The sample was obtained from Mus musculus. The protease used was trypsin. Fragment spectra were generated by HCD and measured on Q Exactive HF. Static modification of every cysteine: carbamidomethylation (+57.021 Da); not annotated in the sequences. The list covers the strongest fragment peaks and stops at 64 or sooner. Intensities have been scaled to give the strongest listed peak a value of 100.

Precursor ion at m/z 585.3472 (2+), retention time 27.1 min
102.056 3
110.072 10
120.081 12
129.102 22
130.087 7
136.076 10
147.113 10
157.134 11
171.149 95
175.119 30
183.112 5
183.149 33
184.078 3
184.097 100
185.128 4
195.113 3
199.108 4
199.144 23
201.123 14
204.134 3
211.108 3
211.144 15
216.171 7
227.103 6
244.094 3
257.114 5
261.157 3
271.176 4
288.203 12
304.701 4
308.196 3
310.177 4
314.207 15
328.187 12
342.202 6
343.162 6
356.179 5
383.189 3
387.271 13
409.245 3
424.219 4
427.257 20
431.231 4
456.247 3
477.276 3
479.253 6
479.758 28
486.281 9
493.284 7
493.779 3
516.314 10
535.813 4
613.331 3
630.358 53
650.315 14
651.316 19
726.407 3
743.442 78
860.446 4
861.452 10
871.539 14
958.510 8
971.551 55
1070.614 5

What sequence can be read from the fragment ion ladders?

The neutral mass of the precursor (m/z 585.3472, 2+) is 1168.680 Da.

y series, C-terminal end first, starting from the mass of water plus a proton (19.018):
y1 175.119: +156.101 = R
y2 288.203: +113.084 = L/I
y3 387.271: +99.068 = V
y4 516.314: +129.043 = E
y5 630.358: +114.044 = N
y6 743.442: +113.084 = L/I
y? 971.551: +228.109 = a gap (could be D + L/I, or E + V, or M + P, in either order)
y? 1070.614: +99.063 = V
Spacing between the final y ion and MH+: 99.07 = V

b ions: N-terminus first, starting mass one proton (1.007):
b2 199.144: +198.137 = maybe V + V
b? 427.257: +228.113 = a gap (could be D + L/I, or E + V, or M + P, in either order)

Result: VV[gap 228.113]LNEVLR, incomplete where a mass is shown. L stands for leucine or isoleucine, which have the same mass.

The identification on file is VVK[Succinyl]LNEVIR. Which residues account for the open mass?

K[Succinyl] accounts for the 228.113 gap (calc. 228.111).
Total: 1168.682 Da calculated, 1168.680 Da from the precursor.

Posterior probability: 99%
Explained peaks: 102.056 E immonium | 171.149 a2 | 175.119 y1 | 199.144 b2 | 244.094 int NE | 271.176 y2-NH3 | 288.203 y2 | 314.207 int K[Succinyl]L-CO | 328.187 int VK[Succinyl] | 342.202 int K[Succinyl]L | 343.162 int NEV | 387.271 y3 | 409.245 b3-H2O | 427.257 b3 | 456.247 int K[Succinyl]LN | 477.276 y7-H2O^2 | 486.281 y7^2 | 516.314 y4 | 535.813 y8^2 | 613.331 y5-NH3 | 630.358 y5 | 726.407 y6-NH3 | 743.442 y6 | 971.551 y7 | 1070.614 y8